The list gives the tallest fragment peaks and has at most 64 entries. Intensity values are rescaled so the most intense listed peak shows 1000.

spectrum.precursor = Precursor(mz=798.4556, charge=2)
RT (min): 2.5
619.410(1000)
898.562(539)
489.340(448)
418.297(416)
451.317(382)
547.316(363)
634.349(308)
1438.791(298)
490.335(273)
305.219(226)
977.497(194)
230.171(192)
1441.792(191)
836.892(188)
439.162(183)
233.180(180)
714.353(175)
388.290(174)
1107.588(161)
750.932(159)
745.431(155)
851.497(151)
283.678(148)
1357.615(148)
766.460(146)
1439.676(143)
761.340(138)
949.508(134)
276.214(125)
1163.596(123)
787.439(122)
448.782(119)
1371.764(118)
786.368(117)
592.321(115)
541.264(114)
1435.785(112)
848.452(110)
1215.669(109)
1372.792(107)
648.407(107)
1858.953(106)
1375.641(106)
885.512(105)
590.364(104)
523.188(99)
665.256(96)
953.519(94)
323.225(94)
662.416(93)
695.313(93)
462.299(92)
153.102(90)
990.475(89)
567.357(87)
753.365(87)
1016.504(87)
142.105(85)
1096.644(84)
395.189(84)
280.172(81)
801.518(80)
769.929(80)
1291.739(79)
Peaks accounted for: 451.32 y1 | 619.41 y3 | 547.32 b2 | 634.35 b3 | 977.50 b6 | 801.52 y5-CH4SO | 898.56 y6-CH4SO | 949.51 a6 | 766.46 prec-CH4SO 2+
Peptide: [TMTpro]-NQSPM[Oxidation]VPAK[TMTpro] (very likely)
Modified residues: a TMTpro tag on the N-terminus, oxidation on M5 and a TMTpro tag on K9
Monoisotopic mass: 1594.8998 Da
Mass error: -2.0 ppm
Share of listed intensity explained: 29%
Bonds covered: 4 of 8
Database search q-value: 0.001
Source protein: Microtubule-associated protein 6 (MAP6, Q96JE9)
Location: 539-547
Species: Homo sapiens
Residues the ladder does not order: N1-Q2, P4-V6, P7-A8

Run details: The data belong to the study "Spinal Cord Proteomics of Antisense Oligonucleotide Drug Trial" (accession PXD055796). This sample is of Homo sapiens origin. Sample conditions: run type: fraction series; material: spinal cord tissue; extract: high-pH reversed-phase peptide fraction; fraction: 87. Digestion was done with trypsin. Mass spectrometer Orbitrap Astral, fragmentation HCD.